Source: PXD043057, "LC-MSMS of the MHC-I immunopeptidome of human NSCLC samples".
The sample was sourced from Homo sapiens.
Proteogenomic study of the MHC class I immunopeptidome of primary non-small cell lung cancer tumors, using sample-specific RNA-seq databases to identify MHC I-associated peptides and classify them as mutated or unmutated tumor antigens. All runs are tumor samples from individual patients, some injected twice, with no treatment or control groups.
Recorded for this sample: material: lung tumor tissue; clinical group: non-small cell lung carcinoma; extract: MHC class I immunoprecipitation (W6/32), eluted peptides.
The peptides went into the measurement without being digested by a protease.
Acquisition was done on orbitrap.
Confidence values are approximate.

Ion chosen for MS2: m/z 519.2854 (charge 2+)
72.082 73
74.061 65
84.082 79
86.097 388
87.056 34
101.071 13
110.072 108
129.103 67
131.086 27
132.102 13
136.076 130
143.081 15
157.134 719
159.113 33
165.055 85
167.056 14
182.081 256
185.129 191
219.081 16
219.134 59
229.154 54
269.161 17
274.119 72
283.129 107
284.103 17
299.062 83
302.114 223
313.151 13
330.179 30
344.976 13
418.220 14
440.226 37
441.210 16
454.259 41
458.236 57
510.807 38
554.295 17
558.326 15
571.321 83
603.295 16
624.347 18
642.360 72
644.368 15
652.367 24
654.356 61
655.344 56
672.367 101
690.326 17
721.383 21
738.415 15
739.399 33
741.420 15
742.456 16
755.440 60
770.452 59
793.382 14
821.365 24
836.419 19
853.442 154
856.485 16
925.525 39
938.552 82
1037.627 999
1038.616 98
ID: AINSKQLTY - 99%
Mods: none
Formula: C46H76N12O15
Calculated mass: 1036.5553 Da
Backbone bonds with an ion: 6 of 8
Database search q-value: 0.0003
Source protein: Protein tyrosine phosphatase type IVA 3 (PTP4A3, O75365)
Neutral mass: 1036.556 Da
Order not fixed by the main ion series: A1-I2, K5-Q6
Fragment assignments: 157.13 [a2]; 86.10 [L/I immonium]; 182.08 [y1]; 185.13 [b2]; 853.44 [y7]; 136.08 [Y immonium]; 283.13 [y2]; 84.08 [K-NH3 immonium]; 642.36 [b6]; 74.06 [T immonium]; 755.44 [b7]; 458.24 [internal-NSKQ]; 87.06 [N immonium]; 739.40 [y6]; 330.18 [internal-NSK]; 652.37 [y5]; 721.38 [y6-H2O]; 836.42 [y7-NH3]; 624.35 [b6-H2O]; 856.49 [b8]; 738.42 [b7-NH3]; 418.22 [y7-H2O(2+)]; 101.07 [Q immonium]